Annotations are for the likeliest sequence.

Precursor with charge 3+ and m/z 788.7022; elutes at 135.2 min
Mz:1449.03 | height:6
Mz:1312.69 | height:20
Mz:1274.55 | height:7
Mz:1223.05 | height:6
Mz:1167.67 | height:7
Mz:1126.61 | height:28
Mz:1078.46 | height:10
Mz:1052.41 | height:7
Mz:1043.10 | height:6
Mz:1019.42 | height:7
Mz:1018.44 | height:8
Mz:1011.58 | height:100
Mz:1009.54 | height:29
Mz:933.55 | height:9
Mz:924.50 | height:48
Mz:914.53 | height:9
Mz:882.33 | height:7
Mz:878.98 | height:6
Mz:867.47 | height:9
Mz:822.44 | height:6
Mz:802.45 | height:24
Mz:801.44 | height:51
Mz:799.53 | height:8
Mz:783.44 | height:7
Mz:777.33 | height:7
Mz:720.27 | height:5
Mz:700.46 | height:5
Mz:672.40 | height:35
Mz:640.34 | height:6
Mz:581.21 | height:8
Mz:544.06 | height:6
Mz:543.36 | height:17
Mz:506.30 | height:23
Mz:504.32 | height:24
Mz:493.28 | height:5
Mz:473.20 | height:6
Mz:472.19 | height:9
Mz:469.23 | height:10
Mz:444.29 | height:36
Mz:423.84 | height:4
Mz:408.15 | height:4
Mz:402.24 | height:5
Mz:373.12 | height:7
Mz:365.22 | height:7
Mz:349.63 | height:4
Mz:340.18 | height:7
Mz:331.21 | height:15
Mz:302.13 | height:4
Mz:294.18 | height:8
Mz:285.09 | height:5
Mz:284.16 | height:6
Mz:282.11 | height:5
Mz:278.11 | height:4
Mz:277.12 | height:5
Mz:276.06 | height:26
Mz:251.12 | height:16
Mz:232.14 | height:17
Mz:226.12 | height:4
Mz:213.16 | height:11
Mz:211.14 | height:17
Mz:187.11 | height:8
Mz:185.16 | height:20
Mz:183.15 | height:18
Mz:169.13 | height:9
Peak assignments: 183.15: internal PL-CO, 187.11: internal VS, 211.14: internal PL, 232.14: y2, 276.06: b2, 278.11: internal YN, 284.16: internal PVS, 331.21: y3, 340.18: internal PLE, 373.12: b3, 444.29: y4, 469.23: internal PLEE, 472.19: b4, 506.30: y9++, 543.36: y5, 672.40: y6, 783.44: y7-H2O, 801.44: y7, 914.53: y8, 1011.58: y9, 1052.41: b9, 1126.61: y10, 1312.69: y11
Peptide matches:
1. DC(cam)PVSSYNEWDPLEEVIVGR, 0.99
Calculated mass: 2363.0740 Da
Mass error: +4.6 ppm
Cleavages seen: 13 of 19
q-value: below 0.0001
Taxon: Mus musculus
Probably mixed in: IVDDC(cam)GGAFTMGTIGGGIFQAFK, charge 3, m/z 788.05; its peaks: 213.16: b2, 294.18: y2, 365.22: y3, 493.28: y4, 640.34: y5, 867.47: y8, 924.50: y9

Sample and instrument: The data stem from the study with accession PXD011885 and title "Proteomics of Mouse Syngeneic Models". The biological material was derived from Mus musculus. The sample: strain: LLCsr; tumor type: lung cancer; extract: membrane-enriched fraction. The sample was digested using trypsin. Measured on Q Exactive (HCD).